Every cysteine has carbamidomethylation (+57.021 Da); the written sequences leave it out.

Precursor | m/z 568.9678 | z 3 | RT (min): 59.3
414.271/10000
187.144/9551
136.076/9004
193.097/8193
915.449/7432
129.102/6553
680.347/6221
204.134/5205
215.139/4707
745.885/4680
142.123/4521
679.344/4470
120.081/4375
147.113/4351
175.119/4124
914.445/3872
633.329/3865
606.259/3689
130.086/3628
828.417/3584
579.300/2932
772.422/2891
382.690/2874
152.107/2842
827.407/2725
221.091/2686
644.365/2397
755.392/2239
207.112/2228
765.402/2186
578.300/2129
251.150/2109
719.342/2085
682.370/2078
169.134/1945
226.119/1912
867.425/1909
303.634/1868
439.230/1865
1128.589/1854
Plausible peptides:
1. LTPQHDQIQTQ[Deamidated]PLGK 98%
Formula: C74H121N21O25
Calculated mass: 1703.8842 Da
Protein: mRNA-decapping enzyme 1A (DCP1A, Q9NPI6)
Species: Homo sapiens
Order taken from the database: L1-T2, P3-Q4, D6-I8, T10-Q11, P12-L13
Peak identities:
414.271: y4
187.144: a2
129.102: y1-H2O
204.134: y2
215.139: b2
745.885: y13^2
147.113: y1
633.329: y11^2
606.259: internal PQHDQ
130.086: y1-NH3
772.422: y7
644.365: y6
755.392: y7-NH3
1128.589: y10

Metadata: The sample originates from Homo sapiens. Sample details: run type: fraction series; strain: HEK293; material: cells; dose: 250 µg peptide; fraction: 06. Cleavage enzyme: trypsin. Method used for fragmentation: HCD.